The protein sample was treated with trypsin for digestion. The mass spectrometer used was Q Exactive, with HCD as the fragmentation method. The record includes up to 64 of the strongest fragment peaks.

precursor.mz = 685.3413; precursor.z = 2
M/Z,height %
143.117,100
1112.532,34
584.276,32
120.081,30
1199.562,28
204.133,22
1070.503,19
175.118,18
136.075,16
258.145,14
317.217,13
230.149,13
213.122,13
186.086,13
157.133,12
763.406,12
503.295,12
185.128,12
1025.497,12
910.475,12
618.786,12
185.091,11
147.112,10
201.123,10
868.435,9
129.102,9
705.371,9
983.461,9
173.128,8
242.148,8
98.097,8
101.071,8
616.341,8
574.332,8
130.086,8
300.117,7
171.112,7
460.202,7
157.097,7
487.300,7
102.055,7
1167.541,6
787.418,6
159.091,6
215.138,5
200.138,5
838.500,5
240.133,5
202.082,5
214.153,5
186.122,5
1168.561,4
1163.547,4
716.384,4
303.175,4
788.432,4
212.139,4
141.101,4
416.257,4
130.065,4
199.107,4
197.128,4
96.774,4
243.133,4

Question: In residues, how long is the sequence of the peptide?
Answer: The peptide has 11 residues.

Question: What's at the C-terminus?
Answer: Arginine, symbol R.

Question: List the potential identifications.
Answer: {"(cam)-ISSDFFEALQR": "85%"}

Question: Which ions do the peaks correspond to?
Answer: Q immonium at 101.071 | E immonium at 102.055 | F immonium at 120.081 | a1 at 143.117 | int(AL-CO) at 157.133 | b1 at 171.112 | y1 at 175.118 | int(AL) at 185.128 | int(LQ-CO) at 214.153 | a2 at 230.149 | b2-H2O at 240.133 | int(LQ) at 242.148 | b2 at 258.145 | y2 at 303.175 | y3 at 416.257 | b4 at 460.202 | y4 at 487.300 | y5 at 616.341 | y6 at 763.406 | y7 at 910.475 | y8 at 1025.497 | y9 at 1112.532 | y10 at 1199.562

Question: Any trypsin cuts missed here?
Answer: No, none.

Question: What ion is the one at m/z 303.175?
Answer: m/z 303.175 represents y2, namely the last 2 residues (QR), charge 1+.